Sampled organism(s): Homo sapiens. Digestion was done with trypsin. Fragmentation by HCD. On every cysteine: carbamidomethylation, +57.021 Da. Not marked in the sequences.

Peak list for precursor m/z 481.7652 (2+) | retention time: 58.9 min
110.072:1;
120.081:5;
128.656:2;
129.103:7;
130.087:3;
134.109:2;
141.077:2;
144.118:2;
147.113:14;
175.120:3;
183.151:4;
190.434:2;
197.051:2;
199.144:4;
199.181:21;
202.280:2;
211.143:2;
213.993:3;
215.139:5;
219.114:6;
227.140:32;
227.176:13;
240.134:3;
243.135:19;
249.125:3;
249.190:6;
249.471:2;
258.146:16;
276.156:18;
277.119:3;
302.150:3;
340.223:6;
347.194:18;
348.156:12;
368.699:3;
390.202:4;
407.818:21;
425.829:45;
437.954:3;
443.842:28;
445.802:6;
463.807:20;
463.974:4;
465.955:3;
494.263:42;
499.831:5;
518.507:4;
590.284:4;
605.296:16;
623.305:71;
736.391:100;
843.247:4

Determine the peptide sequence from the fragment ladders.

Converting the precursor at m/z 481.7652 (2+) to neutral mass gives 961.516 Da.

y series, read from the C-terminus, beginning at water plus a proton (19.018):
y1 147.113: +128.095 = K
y2 276.156: +129.043 = E
y3 347.194: +71.038 = A
y4 494.263: +147.069 = F
y5 623.305: +129.042 = E
y6 736.391: +113.086 = L/I
End of the y ladder to MH+: 226.13 = an unresolved gap

Series: b; read from: N-terminus; start: a proton (1.007):
b? 227.140: +226.133 = an unresolved gap
b? 340.223: +113.083 = L/I

These singly charged ions give only part of the sequence: [226.133]LEFAEK. Each L may be isoleucine.

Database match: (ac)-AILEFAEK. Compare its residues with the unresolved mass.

(ac)-AI weighs 226.132, for the gap of 226.133.
Its calculated mass is 961.512 Da, and the precursor gives 961.516.

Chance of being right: 99%
Matched peaks:
120.081 → immonium F
129.103 → y1-H2O
130.087 → y1-NH3
147.113 → y1
199.144 → a2
199.181 → int IL-CO
215.139 → int LE-CO
219.114 → int FA
227.140 → b2
227.176 → int IL
243.135 → int LE
249.125 → int EF-CO
258.146 → y2-H2O
276.156 → y2
277.119 → int EF
340.223 → b3
347.194 → y3
348.156 → int EFA
368.699 → y6^2
390.202 → int LEF
494.263 → y4
605.296 → y5-H2O
623.305 → y5
736.391 → y6